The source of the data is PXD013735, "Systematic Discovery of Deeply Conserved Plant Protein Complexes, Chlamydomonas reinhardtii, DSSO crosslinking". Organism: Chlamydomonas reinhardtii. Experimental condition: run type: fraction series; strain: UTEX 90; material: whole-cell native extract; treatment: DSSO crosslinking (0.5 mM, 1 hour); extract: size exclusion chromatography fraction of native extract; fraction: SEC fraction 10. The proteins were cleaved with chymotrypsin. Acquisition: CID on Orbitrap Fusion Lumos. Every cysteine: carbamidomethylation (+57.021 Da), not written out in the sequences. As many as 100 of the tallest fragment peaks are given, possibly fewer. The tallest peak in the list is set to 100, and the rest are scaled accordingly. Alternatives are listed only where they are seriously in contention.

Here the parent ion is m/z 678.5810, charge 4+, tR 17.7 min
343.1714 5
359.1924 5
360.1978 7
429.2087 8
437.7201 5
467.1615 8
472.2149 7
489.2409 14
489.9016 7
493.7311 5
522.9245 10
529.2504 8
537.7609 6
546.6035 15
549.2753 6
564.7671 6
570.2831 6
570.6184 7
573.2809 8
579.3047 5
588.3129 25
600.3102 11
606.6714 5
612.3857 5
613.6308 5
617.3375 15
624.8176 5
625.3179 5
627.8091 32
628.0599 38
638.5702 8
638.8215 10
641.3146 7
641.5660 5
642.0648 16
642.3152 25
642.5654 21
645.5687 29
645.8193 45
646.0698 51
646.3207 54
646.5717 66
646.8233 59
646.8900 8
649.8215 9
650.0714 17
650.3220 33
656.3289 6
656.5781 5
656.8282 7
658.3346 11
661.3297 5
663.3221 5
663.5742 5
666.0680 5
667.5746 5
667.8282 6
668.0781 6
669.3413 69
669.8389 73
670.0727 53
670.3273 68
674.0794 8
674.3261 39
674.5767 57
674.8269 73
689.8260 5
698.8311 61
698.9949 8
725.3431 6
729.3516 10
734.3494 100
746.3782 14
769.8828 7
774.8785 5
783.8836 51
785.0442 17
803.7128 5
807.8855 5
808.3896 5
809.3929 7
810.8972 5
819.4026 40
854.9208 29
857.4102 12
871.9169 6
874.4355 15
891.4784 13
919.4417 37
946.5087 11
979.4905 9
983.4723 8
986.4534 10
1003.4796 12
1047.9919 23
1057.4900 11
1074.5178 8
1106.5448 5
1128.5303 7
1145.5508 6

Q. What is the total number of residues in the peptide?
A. 26 amino acid residues.

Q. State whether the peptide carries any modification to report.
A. Modifications to report: none.

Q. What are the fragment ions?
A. 360.1978 y3 +RAN, 489.2409 y4 +E, 617.3375 y5 +K, 746.3782 y6 +E, 874.4355 y7 +Q, 437.7201 y7²⁺, 1003.4796 y8 +E, 1074.5178 y9 +A, 537.7609 y9²⁺, 1145.5508 y10 +A, 573.2809 y10²⁺, 658.3346 y12²⁺ +AV, 807.8855 y15²⁺ +PSD, 871.9169 y17²⁺ +GA, 809.3929 y24³⁺, 646.3207 y25⁴⁺ +R, 549.2753 b11²⁺, 641.3146 b13²⁺ +PS, 698.8311 b14²⁺ +D, 734.3494 b15²⁺ +A, 489.9016 b15³⁺, 783.8836 b16²⁺ +V, 522.9245 b16³⁺, 819.4026 b17²⁺ +A, 546.6035 b17³⁺, 854.9208 b18²⁺ +A, 570.2831 b18³⁺, 919.4417 b19²⁺ +E, 983.4723 b20²⁺ +Q, 1047.9919 b21²⁺ +E, 698.9949 b21³⁺, 472.2149 y4-NH3, 600.3102 y5-NH3, 729.3516 y6-NH3, 857.4102 y7-NH3, 429.2087 y7-NH3²⁺, 986.4534 y8-NH3, 493.7311 y8-NH3²⁺, 1057.4900 y9-NH3, 529.2504 y9-NH3²⁺, 1128.5303 y10-NH3, 564.7671 y10-NH3²⁺, 649.8215 y12-NH3²⁺, 689.8260 b14-H2O²⁺, 725.3431 b15-H2O²⁺, 774.8785 b16-H2O²⁺, 674.0794 precursor-H2O⁴⁺, 674.3261 precursor-NH3⁴⁺, 570.6184 b18³⁺ M+1, 646.5717 y25⁴⁺ M+1, 646.8233 y25⁴⁺ M+2, 674.5767 precursor-NH3⁴⁺ M+1, 674.8269 precursor-NH3⁴⁺ M+2, 808.3896 y15²⁺ M+1

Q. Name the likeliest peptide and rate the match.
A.
1. ERSNTPGARGAPSDAVAAEQEKERAN | 99%